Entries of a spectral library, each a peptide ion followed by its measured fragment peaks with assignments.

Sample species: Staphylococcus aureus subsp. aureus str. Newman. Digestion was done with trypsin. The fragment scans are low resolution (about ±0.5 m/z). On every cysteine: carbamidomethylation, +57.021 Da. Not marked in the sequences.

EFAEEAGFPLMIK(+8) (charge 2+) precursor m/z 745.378
268.28	41	y2
330.08	137	b3-H2O
399.34	44	y3
459.22	77	b4-H2O
477.23	44	b4
588.31	83	b5-H2O
606.40	70	b5
608.45	71	?
609.43	641	y5
653.67	38	?
659.24	129	b6-H2O
677.26	255	b6
710.05	41	?
716.31	144	b7-H2O
724.23	43	?
726.80	42	?
727.59	97	?
734.41	40	b7
736.11	56	?
756.43	177	y6
812.42	79	?
813.52	999	y7
863.36	159	b8-H2O
878.04	167	?
878.96	38	?
881.34	204	b8
882.33	43	b8 M+1
883.57	49	?
884.56	477	y8
945.59	106	?
946.65	48	?
1012.88	59	?
1013.59	284	y9
1025.76	36	?
1073.47	46	b10-H2O
1091.52	59	b10
1142.72	130	y10
1213.65	166	y11
1222.60	91	b11
1335.63	117	b12
Posterior probability: 99%

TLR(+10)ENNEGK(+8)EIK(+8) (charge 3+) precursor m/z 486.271
155.14	42	y1
185.12	19	?
187.14	33	a2
250.23	32	y2-H2O
267.36	22	y4^2
268.23	186	y2
295.59	91	?
338.63	27	?
352.60	29	?
360.70	47	?
361.42	29	?
369.68	30	b6^2
379.26	45	y3-H2O
397.30	55	y3
416.57	53	?
417.46	53	?
434.13	75	?
468.20	207	?
469.04	161	?
471.47	104	?
474.38	167	y8^2
475.07	42	?
477.05	342	?
522.10	30	?
530.71	60	?
578.11	68	?
586.53	289	b10-H2O^2
590.49	193	y5
595.38	999	b10^2
613.51	79	?
621.80	99	y10^2
651.80	147	b11^2
652.55	61	?
661.07	97	?
678.51	37	y11^2
719.57	27	y6
738.50	64	b6
773.46	24	?
867.53	56	b7
924.55	21	b8
Posterior probability: 99%

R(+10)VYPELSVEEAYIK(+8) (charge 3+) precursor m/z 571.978
371.30	220	?
419.13	240	?
428.31	127	b7^2
430.29	152	y7^2
431.29	107	?
454.89	130	?
468.74	614	?
473.78	164	y8^2
477.65	121	?
495.64	327	?
530.20	189	?
542.30	201	b9^2
547.40	253	?
552.71	182	?
553.52	197	?
559.94	272	?
562.29	214	?
563.04	200	?
606.77	194	?
612.71	136	?
631.52	275	y5
642.48	214	b11^2
655.50	317	b5
664.67	132	?
669.30	141	?
672.02	188	?
680.62	136	?
723.87	204	b12^2
733.84	111	?
742.77	434	?
743.57	284	?
759.66	124	?
760.50	999	y6
768.55	281	b6
780.41	284	b13^2
800.50	233	?
837.55	317	b7-H2O
855.58	194	b7
859.48	159	y7
946.71	108	y8
Posterior probability: 99%

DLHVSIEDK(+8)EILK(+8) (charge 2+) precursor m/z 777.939
348.30	113	b3-H2O
366.17	230	b3
465.18	199	b4
466.22	121	?
605.91	264	?
611.43	130	?
646.54	171	y5
647.47	149	?
664.02	601	y11^2
665.15	70	?
707.30	176	?
720.56	417	y12^2
747.54	72	?
760.21	353	?
761.67	127	y6
769.28	403	precursor-H2O^2
816.61	88	?
849.46	239	?
890.55	97	y7
892.49	78	b8-NH3
909.59	114	b8
910.64	92	?
962.57	100	?
973.67	103	?
974.67	96	?
979.58	75	?
1003.67	150	y8
1010.69	75	?
1019.60	386	?
1090.69	999	y9
1091.68	211	y9 M+1
1174.74	77	b10
1189.79	219	y10
1190.81	88	y10 M+1
1205.64	140	?
1210.80	80	?
1287.70	95	b11
1288.72	69	b11 M+1
1306.76	344	?
1419.75	157	?
Posterior probability: 99%